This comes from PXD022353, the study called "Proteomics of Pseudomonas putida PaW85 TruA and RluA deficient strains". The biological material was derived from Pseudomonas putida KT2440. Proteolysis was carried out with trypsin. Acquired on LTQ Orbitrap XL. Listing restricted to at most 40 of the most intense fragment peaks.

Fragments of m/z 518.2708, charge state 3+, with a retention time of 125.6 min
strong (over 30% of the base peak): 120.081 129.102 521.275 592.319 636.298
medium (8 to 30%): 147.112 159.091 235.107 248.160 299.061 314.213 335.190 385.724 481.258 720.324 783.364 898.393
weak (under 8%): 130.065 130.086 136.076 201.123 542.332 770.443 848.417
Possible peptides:
1) AKKVDLDFDWSTK (almost certain, 99%)
Modifications: none | Monoisotopic mass: 1551.7933 Da | Backbone bonds with an ion: 8 of 12 | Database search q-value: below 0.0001 | From protein: Dehydrogenase (PP_1663, Q88MB1) | Measured neutral mass: 1551.791 Da
Ion assignments:
y(1): 147.112
y(2): 248.160
y(3): 335.190
y(4): 521.275
y(5): 636.298
y(6): 783.364
y(7): 898.393
b(5): 542.332
b(7): 770.443
b(7)++: 385.724
y(1)-H2O: 129.102
y(1)-NH3: 130.086
imm. F: 120.081
imm. W: 159.091